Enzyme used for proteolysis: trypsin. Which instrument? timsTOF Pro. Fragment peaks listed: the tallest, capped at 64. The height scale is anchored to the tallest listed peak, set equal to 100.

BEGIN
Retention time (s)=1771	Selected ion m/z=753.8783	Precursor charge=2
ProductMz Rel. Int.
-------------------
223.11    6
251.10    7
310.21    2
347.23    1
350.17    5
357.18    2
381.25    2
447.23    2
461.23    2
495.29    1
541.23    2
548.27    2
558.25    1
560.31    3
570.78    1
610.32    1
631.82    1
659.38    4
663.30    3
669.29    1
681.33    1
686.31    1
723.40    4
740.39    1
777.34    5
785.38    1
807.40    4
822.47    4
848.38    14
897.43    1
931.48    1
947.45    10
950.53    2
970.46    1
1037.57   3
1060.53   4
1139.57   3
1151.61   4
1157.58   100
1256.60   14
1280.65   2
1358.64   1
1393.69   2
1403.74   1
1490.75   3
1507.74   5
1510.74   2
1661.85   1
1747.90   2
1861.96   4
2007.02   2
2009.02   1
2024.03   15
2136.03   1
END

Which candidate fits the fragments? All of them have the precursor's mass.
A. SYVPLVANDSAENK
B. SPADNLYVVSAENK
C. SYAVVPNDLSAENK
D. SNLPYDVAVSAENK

SYVPLVANDSAENK, labeled A. Per candidate, the matched b and y ions number 12 for A, 2 for B, 3 for C and 2 for D.

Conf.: 0.99
Marked peaks: 1157.58 (y11), 848.38 (y8), 947.45 (y9), 251.10 (b2), 223.11 (a2), 350.17 (b3), 777.34 (y7), 1060.53 (y10), 659.38 (b6), 663.30 (y6), 560.31 (b5), 1139.57 (y11-H2O), 310.21 (internal VPL), 548.27 (y5), 381.25 (internal PLVA), 447.23 (b4), 495.29 (internal PLVAN), 570.78 (y11-NH3^2+)